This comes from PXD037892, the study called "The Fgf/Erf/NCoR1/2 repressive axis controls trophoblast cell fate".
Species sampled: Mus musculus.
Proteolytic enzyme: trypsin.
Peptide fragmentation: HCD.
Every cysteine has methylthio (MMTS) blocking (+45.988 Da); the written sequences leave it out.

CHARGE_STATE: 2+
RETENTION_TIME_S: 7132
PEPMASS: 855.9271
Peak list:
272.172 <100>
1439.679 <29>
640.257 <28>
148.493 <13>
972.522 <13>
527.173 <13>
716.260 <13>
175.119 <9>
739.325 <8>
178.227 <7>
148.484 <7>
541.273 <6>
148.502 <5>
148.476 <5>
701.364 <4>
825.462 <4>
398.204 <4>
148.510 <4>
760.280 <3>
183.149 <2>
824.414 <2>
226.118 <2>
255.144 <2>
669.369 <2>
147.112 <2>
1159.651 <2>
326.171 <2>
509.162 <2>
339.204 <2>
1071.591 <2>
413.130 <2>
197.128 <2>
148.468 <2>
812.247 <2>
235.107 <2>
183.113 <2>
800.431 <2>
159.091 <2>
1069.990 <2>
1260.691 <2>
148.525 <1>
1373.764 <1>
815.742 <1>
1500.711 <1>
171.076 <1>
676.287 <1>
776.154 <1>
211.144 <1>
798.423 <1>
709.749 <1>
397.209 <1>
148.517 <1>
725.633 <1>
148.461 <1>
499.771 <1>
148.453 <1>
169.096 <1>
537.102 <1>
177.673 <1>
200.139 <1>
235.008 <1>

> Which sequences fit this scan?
{"[Gln->pyro-Glu]-QGEDNLVFGVKPGDPR": 0.99}

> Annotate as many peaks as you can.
{"272.172": "y2", "1439.679": "b14", "640.257": "b6", "972.522": "y9", "527.173": "b5", "175.119": "y1", "739.325": "b7", "541.273": "y5", "825.462": "y8", "398.204": "int KPGD", "255.144": "y2-NH3", "669.369": "y6", "509.162": "b5-H2O", "1071.591": "y10", "413.130": "b4"}